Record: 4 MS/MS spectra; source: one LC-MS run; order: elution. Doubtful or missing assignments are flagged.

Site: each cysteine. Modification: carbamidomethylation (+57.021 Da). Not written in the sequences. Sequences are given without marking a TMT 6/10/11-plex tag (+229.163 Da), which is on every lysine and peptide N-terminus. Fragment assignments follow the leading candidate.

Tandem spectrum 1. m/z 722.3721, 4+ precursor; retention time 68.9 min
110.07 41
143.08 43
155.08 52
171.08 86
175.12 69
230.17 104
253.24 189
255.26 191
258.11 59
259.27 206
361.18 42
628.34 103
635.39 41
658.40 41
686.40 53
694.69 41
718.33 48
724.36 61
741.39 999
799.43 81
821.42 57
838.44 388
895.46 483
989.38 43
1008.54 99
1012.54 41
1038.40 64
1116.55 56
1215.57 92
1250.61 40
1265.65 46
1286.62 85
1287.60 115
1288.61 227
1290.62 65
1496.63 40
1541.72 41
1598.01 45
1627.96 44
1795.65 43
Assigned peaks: internal P[Oxidation]G-CO = 143.08, internal GP = 155.08, internal P[Oxidation]G = 171.08, y_1 = 175.12, whole tag = 230.17, internal AGE = 258.11, y_3 = 361.18, y_6 = 628.34, y_7-NH3 = 724.36, y_7 = 741.39, y_8-NH3 = 821.42, y_8 = 838.44, y_9 = 895.46, y_10 = 1008.54, y_13 = 1265.65
Suggested sequence: RGPSGERGPSGPAGEP[Oxidation]GSLGPP[Oxidation]GPIGER
ID confidence: long shot, 35%
Lower-ranked matches: something unlisted, likely, 65%

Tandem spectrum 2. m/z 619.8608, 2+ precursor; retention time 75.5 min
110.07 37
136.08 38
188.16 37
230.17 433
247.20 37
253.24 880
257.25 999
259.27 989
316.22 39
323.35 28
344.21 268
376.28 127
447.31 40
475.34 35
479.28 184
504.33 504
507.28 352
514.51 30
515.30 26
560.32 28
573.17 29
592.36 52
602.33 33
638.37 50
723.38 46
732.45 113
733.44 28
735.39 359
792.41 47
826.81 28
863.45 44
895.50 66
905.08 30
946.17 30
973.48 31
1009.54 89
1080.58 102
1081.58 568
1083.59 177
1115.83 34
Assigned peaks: immonium Y = 136.08, whole tag = 230.17, a_1 = 316.22, b_1 = 344.21, y_1 = 376.28, y_2 = 447.31, a_2 = 479.28, y_3 = 504.33, b_2 = 507.28, a_3 = 592.36, y_4-NH3 = 602.33, y_5 = 732.45, b_4 = 735.39, b_5 = 792.41, b_6 = 863.45, y_6 = 895.50
Suggested sequence: NYIN[Deamidated]GAK
ID confidence: near certain, 99%
Lower-ranked matches: n/a
PTMs: deamidation on N4; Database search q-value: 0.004; Species: Mytilus galloprovincialis; Order not shown by the fragments: I3-N4

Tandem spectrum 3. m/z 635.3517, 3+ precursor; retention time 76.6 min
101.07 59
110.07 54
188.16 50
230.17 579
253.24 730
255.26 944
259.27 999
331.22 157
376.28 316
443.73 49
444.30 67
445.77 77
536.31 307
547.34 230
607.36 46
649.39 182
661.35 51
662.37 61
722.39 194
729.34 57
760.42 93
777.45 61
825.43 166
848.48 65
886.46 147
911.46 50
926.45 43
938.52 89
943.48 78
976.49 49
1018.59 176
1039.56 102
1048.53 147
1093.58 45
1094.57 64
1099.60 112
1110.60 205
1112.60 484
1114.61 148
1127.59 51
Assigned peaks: immonium Q = 101.07, whole tag = 230.17, y_1 = 376.28, b_5 2+ = 443.73, y_2 = 536.31, y_3 = 649.39, y_4-NH3 = 760.42, y_4 = 777.45, y_5 = 848.48, b_5 = 886.46, b_6-NH3 = 926.45, b_6 = 943.48, y_7 = 1018.59, a_8 = 1099.60, b_8 = 1127.59
Suggested sequence: RQQEN[Deamidated]GLAQICK
ID confidence: very likely, 95%
Lower-ranked matches: n/a
PTMs: deamidation on N5; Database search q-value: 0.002; Species: Mytilus galloprovincialis; Order not shown by the fragments: R1-N5

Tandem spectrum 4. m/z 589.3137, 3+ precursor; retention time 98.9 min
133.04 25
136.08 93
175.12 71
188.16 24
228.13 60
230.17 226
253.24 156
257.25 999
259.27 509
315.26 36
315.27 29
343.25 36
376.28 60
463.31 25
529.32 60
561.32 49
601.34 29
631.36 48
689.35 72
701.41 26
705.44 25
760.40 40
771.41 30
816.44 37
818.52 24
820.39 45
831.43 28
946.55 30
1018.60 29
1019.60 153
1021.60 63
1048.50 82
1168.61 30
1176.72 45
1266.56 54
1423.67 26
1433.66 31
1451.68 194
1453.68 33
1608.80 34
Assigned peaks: immonium Y = 136.08, y_1 = 175.12, whole tag = 230.17, b_4 = 631.36, b_5 = 760.40, y_7 = 771.41, b_6 = 831.43
Suggested sequence: SSLNEAYGQINPSR picked at isotope +1
ID confidence: toss-up, 55%
Lower-ranked matches: something unlisted, toss-up, 45%

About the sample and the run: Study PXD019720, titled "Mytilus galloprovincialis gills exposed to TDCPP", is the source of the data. The sample was sourced from Mytilus galloprovincialis. Sample conditions: run type: fraction series; material: gills; mixed conditions: control, solvent control (acetone) and TDCPP 10 µg/L at 7 and 28 days; extract: high pH reversed-phase peptide fraction; fraction: fraction 4. Proteins were proteolysed with trypsin. Note that the instrument was LTQ Orbitrap Elite.